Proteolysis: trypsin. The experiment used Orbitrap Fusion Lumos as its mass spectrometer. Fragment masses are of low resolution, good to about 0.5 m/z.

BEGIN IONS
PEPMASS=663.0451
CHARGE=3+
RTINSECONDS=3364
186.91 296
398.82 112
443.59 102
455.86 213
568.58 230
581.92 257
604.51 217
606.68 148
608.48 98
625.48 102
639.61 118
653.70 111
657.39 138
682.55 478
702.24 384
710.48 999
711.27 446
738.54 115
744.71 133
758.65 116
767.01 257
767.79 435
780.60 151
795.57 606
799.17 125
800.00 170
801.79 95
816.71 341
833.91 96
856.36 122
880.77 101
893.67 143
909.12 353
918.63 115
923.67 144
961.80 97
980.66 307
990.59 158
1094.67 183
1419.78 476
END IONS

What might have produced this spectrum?
AVGKVIPDLNGKLTGMAFR - 0.99

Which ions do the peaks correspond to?
y13²⁺ 710.48
y7 795.57
y6 682.55
y13 1419.78
y17²⁺ 909.12
y15²⁺ 816.71
y9 980.66
y14²⁺ 767.01
b6 568.58
y11²⁺ 604.51
y10 1094.67
b8 780.60
y17³⁺ 606.68
y8 923.67
b9 893.67
parent-H2O³⁺ 657.39
y18³⁺ 639.61
b13²⁺ 653.70
y16²⁺ 880.77
b17²⁺ 833.91